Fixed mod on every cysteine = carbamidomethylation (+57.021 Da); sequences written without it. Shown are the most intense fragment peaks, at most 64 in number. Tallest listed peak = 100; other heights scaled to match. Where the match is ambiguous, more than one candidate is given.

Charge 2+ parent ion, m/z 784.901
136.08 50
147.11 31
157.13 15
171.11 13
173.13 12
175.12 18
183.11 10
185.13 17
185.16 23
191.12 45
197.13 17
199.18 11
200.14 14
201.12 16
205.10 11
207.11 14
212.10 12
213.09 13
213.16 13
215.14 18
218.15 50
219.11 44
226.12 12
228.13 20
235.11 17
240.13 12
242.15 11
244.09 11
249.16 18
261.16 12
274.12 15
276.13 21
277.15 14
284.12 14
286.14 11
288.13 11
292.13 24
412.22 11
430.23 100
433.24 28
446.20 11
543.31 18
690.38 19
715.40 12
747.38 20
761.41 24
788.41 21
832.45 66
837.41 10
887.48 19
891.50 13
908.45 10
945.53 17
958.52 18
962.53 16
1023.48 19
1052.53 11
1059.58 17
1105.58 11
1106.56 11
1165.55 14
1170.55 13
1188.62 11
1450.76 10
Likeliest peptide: FAGTSFATATALPDAK, probability 99%
Modified residues: none | Elemental formula: C71H109N17O23 | Matched intensity: 35% | Stretches of unproven order: F1-A2, T4-S5, T8-A9, T10-A11, P13-D14
Explained peaks:
m/z 147.11: y1
m/z 218.15: y2
m/z 430.23: y4
m/z 543.31: y5
m/z 715.40: y7
m/z 887.48: y9
m/z 958.52: y10
m/z 1105.58: y11
m/z 219.11: b2
m/z 276.13: b3
m/z 200.14: y2-H2O
m/z 201.12: y2-NH3
m/z 412.22: y4-H2O
m/z 446.20: b5-H2O
m/z 191.12: a2
m/z 284.12: internal-PDA

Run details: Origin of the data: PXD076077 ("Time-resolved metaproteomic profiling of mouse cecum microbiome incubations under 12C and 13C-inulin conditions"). The protein sample was treated with trypsin for digestion. Acquired on Orbitrap Fusion with HCD.